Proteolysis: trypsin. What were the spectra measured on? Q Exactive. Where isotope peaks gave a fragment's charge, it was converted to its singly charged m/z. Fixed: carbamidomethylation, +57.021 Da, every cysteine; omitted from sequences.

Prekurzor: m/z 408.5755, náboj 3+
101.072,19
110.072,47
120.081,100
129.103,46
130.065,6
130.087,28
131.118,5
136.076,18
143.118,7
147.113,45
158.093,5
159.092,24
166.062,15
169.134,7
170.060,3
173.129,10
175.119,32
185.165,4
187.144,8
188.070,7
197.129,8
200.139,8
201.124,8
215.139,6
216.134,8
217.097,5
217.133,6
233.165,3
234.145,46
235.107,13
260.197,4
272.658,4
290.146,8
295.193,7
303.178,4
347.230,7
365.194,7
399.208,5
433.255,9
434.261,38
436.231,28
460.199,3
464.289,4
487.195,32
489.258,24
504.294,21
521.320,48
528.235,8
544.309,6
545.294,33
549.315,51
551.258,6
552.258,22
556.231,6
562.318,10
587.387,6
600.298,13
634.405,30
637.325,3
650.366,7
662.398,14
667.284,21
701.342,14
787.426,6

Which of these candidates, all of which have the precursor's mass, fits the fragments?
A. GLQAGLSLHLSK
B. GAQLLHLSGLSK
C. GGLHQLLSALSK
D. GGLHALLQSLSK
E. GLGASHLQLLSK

Answer D: GGLHALLQSLSK. Counting the matched b and y ions gives 3 for A, 3 for B, 4 for C, 9 for D and 3 for E.

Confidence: 99%
Marked peaks:
- immonium Q, 101.07
- immonium H, 110.07
- y1-H2O, 129.10
- y1-NH3, 130.09
- y1, 147.11
- a3, 200.14
- y2-H2O, 216.13
- y2, 234.15
- y5-H2O^2+, 272.66
- y3, 347.23
- b4, 365.19
- y4, 434.26
- b5, 436.23
- a6, 521.32
- y5-H2O, 544.31
- y5-NH3, 545.29
- b6, 549.32
- y5, 562.32
- a7, 634.41
- b7, 662.40